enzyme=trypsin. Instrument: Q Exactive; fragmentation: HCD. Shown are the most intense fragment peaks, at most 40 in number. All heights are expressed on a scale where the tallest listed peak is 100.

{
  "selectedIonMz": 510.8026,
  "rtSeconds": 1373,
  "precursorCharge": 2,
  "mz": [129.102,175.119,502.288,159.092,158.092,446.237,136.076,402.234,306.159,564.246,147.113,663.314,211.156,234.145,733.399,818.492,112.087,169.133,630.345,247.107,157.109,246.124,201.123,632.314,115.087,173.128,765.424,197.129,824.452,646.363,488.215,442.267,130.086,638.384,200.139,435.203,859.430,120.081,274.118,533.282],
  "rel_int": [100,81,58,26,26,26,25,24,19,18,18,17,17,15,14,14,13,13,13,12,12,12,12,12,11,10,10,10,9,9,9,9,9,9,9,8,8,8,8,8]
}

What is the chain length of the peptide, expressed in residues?
It contains 8 residues.

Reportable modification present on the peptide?
Nope.

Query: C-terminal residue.
R (arginine).

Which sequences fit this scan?
RVNYLSLR
Certainty: confident, 99%

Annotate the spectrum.
immonium R-NH3 (112.09); immonium Y (136.08); y1-H2O (157.11); y1-NH3 (158.09); y1 (175.12); prec-NH3++ (502.29); b4 (533.28); b5 (646.36); b6 (733.40); y6 (765.42)